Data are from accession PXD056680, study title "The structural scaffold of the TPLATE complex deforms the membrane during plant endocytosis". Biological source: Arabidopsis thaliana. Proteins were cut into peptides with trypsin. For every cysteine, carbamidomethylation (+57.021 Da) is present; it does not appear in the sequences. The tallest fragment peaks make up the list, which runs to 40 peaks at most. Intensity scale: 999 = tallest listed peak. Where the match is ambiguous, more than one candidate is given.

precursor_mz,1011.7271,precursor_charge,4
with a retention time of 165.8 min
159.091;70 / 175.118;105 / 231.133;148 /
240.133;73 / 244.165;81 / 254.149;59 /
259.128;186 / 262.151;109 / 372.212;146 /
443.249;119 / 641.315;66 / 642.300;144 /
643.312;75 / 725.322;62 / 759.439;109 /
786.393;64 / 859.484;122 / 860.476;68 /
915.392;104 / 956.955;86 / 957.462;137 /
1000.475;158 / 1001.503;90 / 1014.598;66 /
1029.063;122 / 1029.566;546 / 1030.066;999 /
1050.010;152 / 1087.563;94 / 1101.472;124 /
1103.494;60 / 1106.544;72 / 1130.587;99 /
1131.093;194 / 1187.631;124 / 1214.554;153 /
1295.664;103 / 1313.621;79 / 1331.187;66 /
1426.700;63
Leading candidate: GSIYCLMNFMASSGEALLVSGGSDGLLVLWSADHGADSR [0.90]
Molecular formula: C174H271N47O58S3
Theoretical neutral mass: 4042.8863 Da
Bonds covered: 12 of 38
Precursor neutral mass: 4042.879 Da
Residues the ladder does not order: G1-L17, G21-L26, S31-D33, H34-D37
Peak labels: {"W immonium": 159.091, "y1": 175.118, "b3-H2O": 240.133, "y2": 262.151, "y6": 642.300, "y9": 915.392, "y19^2": 956.955, "y19^2 M+1": 957.462, "y20^2": 1000.475, "y21^2": 1050.010, "y10": 1101.472, "y22^2": 1106.544, "y11": 1214.554, "y12": 1313.621, "y13": 1426.700}